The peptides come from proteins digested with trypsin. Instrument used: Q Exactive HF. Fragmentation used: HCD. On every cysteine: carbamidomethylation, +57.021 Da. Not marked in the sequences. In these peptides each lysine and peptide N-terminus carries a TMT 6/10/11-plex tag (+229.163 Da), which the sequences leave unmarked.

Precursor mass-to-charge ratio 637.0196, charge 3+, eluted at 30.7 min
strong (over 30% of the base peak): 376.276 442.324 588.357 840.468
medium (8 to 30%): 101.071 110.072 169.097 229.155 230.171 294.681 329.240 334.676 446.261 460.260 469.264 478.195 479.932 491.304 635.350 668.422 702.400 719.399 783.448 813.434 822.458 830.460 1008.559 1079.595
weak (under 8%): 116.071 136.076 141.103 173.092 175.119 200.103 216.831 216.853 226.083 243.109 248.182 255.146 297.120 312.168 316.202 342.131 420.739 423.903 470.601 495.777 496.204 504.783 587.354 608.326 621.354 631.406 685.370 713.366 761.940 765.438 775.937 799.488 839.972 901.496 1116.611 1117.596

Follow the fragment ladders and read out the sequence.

The precursor ion (m/z 637.0196, charge 3+) has a neutral mass of 1908.037 Da.

For the y series, read from the C-terminus and start from water plus a proton (19.018):
y1 376.276: +357.258 = K(+229.16)
y2 491.304: +115.028 = D
y3 588.357: +97.053 = P
y4 702.400: +114.043 = N
y5 830.460: +128.060 = Q
y6 901.496: +71.036 = A
Delta mass, final y ion to intact peptide (MH+): 1007.55 = a gap, left open

From a start of one proton (1.007), the b ions read from the N-terminal end:
b1 329.240: +328.233 = V with the terminal +229.16
b2 442.324: +113.084 = L/I
b4 668.422: +226.098 = a gap that fits E + P (order open)
b5 783.448: +115.026 = D
b6 840.468: +57.020 = G
b8 1008.559: +168.091 = a gap that fits A + P (order open)
b9 1079.595: +71.036 = A

These singly charged ions give only part of the sequence: VL(226.098 Da)DG(168.091 Da)AQNPDK. I and L are not distinguished.

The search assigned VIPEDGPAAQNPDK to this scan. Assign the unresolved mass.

226.098: PE, 226.095 by calculation
168.091: PA, 168.090 by calculation
Calculated mass 1908.036 Da; observed 1908.037 Da.

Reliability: confident, 99%
Ion assignments:
m/z 376.276: y(1)
m/z 491.304: y(2)
m/z 588.357: y(3)
m/z 294.681: y(3)++
m/z 702.400: y(4)
m/z 830.460: y(5)
m/z 901.496: y(6)
m/z 329.240: b(1)
m/z 442.324: b(2)
m/z 668.422: b(4)
m/z 783.448: b(5)
m/z 840.468: b(6)
m/z 1008.559: b(8)
m/z 1079.595: b(9)
m/z 685.370: y(4)-NH3
m/z 813.434: y(5)-NH3
m/z 765.438: b(5)-H2O
m/z 822.458: b(6)-H2O
m/z 141.103: int(PA-CO)
m/z 169.097: int(PA)
m/z 200.103: int(AQ)
m/z 243.109: int(QN)
m/z 342.131: int(PED)
m/z 496.204: int(PEDGP)
m/z 101.071: imm Q
m/z 230.171: whole tag